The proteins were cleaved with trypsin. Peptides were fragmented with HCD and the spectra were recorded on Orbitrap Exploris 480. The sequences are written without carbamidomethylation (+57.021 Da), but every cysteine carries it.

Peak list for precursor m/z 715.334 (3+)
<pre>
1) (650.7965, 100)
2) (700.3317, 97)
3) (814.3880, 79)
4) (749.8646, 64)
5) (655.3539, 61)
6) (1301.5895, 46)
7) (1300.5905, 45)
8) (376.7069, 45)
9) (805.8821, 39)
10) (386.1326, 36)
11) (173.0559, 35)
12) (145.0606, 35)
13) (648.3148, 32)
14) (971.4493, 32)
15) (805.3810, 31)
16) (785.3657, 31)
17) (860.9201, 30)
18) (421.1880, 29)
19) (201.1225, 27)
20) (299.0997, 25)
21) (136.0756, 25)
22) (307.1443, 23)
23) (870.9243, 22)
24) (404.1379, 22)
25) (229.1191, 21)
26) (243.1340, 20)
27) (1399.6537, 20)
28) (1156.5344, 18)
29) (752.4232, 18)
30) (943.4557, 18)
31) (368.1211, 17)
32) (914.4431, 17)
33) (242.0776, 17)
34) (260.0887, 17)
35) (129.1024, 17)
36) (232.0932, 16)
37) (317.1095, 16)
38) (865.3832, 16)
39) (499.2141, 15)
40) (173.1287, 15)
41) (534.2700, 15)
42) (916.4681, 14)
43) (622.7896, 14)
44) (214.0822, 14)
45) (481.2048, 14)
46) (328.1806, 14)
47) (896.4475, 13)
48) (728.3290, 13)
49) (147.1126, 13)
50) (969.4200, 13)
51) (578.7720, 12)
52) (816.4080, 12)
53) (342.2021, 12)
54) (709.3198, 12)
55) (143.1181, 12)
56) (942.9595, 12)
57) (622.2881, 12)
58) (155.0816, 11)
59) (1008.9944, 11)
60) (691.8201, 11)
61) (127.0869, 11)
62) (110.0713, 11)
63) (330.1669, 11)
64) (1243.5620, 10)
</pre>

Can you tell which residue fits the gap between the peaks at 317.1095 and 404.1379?
Gap: 87.0284 | Match: serine (S) | Residue mass: 87.0320

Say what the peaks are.
  147.1126 y1
  307.1443 y2
  421.1880 y3
  534.2700 y4
  648.3148 y5
  785.3657 y6
  971.4493 y7
  1156.5344 y9
  578.7720 y9 2+
  1243.5620 y10
  622.2881 y10 2+
  1300.5905 y11
  650.7965 y11 2+
  1399.6537 y12
  700.3317 y12 2+
  749.8646 y13 2+
  814.3880 y14 2+
  870.9243 y15 2+
  914.4431 y16 2+
  942.9595 y17 2+
  173.0559 b2
  260.0887 b3
  317.1095 b4
  404.1379 b5
  129.1024 y1-H2O
  691.8201 y12-NH3 2+
  805.3810 y14-H2O 2+
  805.8821 y14-NH3 2+
  242.0776 b3-H2O
  299.0997 b4-H2O
  386.1326 b5-H2O
  499.2141 b6-H2O
  145.0606 a2
  232.0932 a3
  709.3198 precursor-H2O 3+
  173.1287 int SI-CO
  201.1225 int SI
  229.1191 int EV
  243.1340 int IE
  330.1669 int SIE
  342.2021 int IEV
  110.0713 immonium H
  622.7896 y10 2+ 13C
  943.4557 y17 2+ 13C
  1301.5895 y11 13C

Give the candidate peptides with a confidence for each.
DGSGSIEVVGSGQWHNINCK - almost certain, 99%

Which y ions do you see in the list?
y1, y2, y3, y4, y5, y6, y7, y9, y10, y11, y12, y13, y14, y15, y16 and y17.